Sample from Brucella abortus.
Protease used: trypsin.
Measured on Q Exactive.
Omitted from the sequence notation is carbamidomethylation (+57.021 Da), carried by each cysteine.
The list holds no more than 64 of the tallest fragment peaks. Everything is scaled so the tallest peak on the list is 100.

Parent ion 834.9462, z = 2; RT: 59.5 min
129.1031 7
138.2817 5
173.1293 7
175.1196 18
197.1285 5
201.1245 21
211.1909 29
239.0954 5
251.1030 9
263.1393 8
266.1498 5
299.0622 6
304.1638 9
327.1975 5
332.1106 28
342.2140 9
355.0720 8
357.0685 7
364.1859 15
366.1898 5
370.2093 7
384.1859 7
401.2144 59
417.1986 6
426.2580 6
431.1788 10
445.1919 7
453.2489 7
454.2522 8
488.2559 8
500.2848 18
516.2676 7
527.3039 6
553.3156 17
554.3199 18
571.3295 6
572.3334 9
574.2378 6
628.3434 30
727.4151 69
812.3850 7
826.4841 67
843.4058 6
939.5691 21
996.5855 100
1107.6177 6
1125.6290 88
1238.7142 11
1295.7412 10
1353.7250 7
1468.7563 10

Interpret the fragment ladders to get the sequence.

In neutral form, the 2+ precursor at m/z 834.9462 has a mass of 1667.878 Da.

y ladder (C-terminus first), start = water + proton (19.018):
y1 175.1196: +156.1018 = R
y2 304.1638: +129.0442 = E
y3 401.2144: +97.0506 = P
y4 500.2848: +99.0704 = V
y5 628.3434: +128.0586 = Q
y6 727.4151: +99.0717 = V
y7 826.4841: +99.0690 = V
y8 939.5691: +113.0850 = L/I
y9 996.5855: +57.0164 = G
y10 1125.6290: +129.0435 = E
y11 1238.7142: +113.0852 = L/I
y12 1353.7250: +115.0108 = D
y13 1468.7563: +115.0313 = D
From the last y ion to the intact peptide (MH+): 200.13 = tentatively L/I + S, or T + V, order unknown

Stepping through the b ions from the N-terminus, beginning from a proton (1.007):
b2 201.1245: +200.1172 = tentatively L/I + S, or T + V, order unknown
b4 431.1788: +230.0543 = possibly D + D
b 843.4058: +412.2270 = a gap, not read here

Sequence with mass gaps: [200.1172]DDLEGLVVQVPER. Leu and Ile weigh the same, so both are written L.

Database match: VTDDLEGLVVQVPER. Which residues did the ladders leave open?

The gap of 200.1172 is VT, calculated 200.116.
Peptide mass: 1667.873 Da (calculated).

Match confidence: 99%
Assignments:
- y1, 175.1196
- y2, 304.1638
- y3, 401.2144
- y4, 500.2848
- y5, 628.3434
- y6, 727.4151
- y7, 826.4841
- y8, 939.5691
- y9, 996.5855
- y10, 1125.6290
- y11, 1238.7142
- y12, 1353.7250
- y13, 1468.7563
- b2, 201.1245
- b4, 431.1788
- b8, 843.4058
- y3-NH3, 384.1859
- y10-H2O, 1107.6177
- y10-H2O^2, 554.3199
- a2, 173.1293
- int VP, 197.1285
- int TDD, 332.1106
- int TDDL, 445.1919